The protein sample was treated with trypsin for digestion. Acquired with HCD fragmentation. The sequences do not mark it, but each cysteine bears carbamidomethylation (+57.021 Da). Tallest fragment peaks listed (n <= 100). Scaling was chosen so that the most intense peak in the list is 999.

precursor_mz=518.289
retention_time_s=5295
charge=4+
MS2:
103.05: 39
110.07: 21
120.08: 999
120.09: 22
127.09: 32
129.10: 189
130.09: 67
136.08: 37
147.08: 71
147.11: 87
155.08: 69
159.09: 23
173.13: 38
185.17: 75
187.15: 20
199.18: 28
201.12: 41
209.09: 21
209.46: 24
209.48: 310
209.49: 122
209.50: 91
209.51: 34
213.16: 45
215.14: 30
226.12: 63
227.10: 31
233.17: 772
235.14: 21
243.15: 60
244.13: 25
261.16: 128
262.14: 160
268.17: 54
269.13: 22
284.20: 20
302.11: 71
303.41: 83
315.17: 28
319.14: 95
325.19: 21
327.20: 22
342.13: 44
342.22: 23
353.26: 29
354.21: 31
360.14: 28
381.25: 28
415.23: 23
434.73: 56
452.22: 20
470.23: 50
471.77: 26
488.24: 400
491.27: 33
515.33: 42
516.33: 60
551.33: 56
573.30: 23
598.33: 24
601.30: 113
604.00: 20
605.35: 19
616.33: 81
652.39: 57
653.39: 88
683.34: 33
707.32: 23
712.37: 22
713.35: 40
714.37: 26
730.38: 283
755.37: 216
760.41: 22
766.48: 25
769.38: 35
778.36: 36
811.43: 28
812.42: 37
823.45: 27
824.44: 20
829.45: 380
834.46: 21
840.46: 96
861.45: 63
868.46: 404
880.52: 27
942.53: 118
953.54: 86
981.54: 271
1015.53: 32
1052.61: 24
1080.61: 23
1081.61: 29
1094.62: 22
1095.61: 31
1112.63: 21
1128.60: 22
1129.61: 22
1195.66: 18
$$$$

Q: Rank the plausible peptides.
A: FIVDRETPGLIVNKPEDK (99%)

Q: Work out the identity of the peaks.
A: 120.08 -> immonium F, 127.09 -> internal-PG-CO, 129.10 -> y1-H2O, 130.09 -> y1-NH3, 147.11 -> y1, 155.08 -> internal-PG, 185.17 -> internal-IV-CO, 209.09 -> internal-PE-H2O, 213.16 -> internal-IV, 227.10 -> internal-PE, 233.17 -> a2, 243.15 -> b2-H2O, 244.13 -> y6 3+, 261.16 -> b2, 262.14 -> y2, 268.17 -> internal-PGL, 284.20 -> internal-GLI, 327.20 -> internal-IVN, 342.13 -> internal-PED, 342.22 -> b3-H2O, 381.25 -> internal-PGLI, 415.23 -> y7 2+, 470.23 -> y4-H2O, 471.77 -> y8 2+, 488.24 -> y4, 598.33 -> y5-H2O, 604.00 -> y16 3+, 605.35 -> y11 2+, 616.33 -> y5, 712.37 -> y6-H2O, 713.35 -> y6-NH3, 730.38 -> y6, 760.41 -> b6, 811.43 -> y7-H2O, 812.42 -> y7-NH3, 829.45 -> y7, 861.45 -> b7, 942.53 -> y8, 1015.53 -> b9, 1094.62 -> y10-H2O, 1095.61 -> y10-NH3, 1112.63 -> y10, 1128.60 -> b10, 1129.61 -> b10 iso1

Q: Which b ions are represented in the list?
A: b2, b6, b7, b9 and b10.